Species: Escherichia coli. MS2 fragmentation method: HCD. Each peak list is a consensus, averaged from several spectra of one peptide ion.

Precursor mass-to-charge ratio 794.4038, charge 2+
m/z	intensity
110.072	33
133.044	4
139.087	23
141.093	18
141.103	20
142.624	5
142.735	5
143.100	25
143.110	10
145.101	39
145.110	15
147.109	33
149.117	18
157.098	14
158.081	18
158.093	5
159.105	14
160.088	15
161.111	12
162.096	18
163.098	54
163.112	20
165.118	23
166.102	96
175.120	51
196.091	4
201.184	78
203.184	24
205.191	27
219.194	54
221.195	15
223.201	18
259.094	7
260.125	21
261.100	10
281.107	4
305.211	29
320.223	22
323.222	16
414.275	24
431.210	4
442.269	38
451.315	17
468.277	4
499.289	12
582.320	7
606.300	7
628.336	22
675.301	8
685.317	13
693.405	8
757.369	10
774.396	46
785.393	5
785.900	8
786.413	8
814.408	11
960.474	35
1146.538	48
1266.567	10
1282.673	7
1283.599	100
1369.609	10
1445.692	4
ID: (+304.21)-HGEWPAGTC(+57.02)IR (confident, 99%)
Modifications: an iTRAQ 8-plex tag on the N-terminus and carbamidomethylation on C9 | Molecular formula: C62[13C]7H106N21[15N]O19S | Intensity explained: 29% | Bond coverage: 6 of 10 | Taxon: Escherichia coli
Ions assigned:
110.07 imm(H)
133.04 imm(C(cam))
158.09 y1-NH3
175.12 y1
305.21 whole tag
414.28 a1
431.21 y3-NH3
442.27 b1
499.29 b2
606.30 y5
628.34 b3
757.37 y7-NH3
774.40 y7
785.39 prec-H2O++
785.90 prec-NH3++
786.41 a4
814.41 b4
960.47 y8
1146.54 y10